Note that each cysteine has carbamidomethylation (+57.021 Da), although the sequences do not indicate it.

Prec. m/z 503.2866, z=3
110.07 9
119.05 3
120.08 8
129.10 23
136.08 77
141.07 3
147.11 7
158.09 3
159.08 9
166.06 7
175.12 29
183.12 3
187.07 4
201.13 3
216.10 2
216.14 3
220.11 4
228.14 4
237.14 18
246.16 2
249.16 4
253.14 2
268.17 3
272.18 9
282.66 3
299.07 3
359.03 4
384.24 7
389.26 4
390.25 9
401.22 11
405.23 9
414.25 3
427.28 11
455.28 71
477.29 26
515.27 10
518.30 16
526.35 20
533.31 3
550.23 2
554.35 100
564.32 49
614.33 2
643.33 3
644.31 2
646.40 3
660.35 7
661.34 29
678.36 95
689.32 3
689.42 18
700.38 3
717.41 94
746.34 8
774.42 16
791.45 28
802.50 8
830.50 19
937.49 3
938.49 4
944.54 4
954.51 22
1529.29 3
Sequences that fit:
1. RLNAVYLNSSSKR, probability 0.99
Mods: none
Calculated mass: 1506.8267 Da
Cleavages seen: 9 of 12
Source protein: Omega-hydroxyceramide transacylase (PNPLA1, Q8N8W4)
Order not shown by the fragments: R1-N3, S11-K12
Peak assignments: 554.35 b5, 678.36 y6, 717.41 b6, 136.08 imm Y, 455.28 b4, 564.32 y5, 175.12 y1, 661.34 y6-NH3, 791.45 y7, 477.29 y4, 954.51 y8, 526.35 a5, 830.50 b7, 689.42 a6, 774.42 y7-NH3, 427.28 a4, 390.25 y3, 802.50 a7, 384.24 b3, 660.35 y6-H2O, 944.54 b8, 228.14 internal LN, 938.49 y8-NH3 iso1, 937.49 y8-NH3, 158.09 y1-NH3, 216.14 internal SK, 282.66 y5++

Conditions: Taxon: Homo sapiens. Cleavage enzyme: trypsin. How were the ions fragmented? By HCD.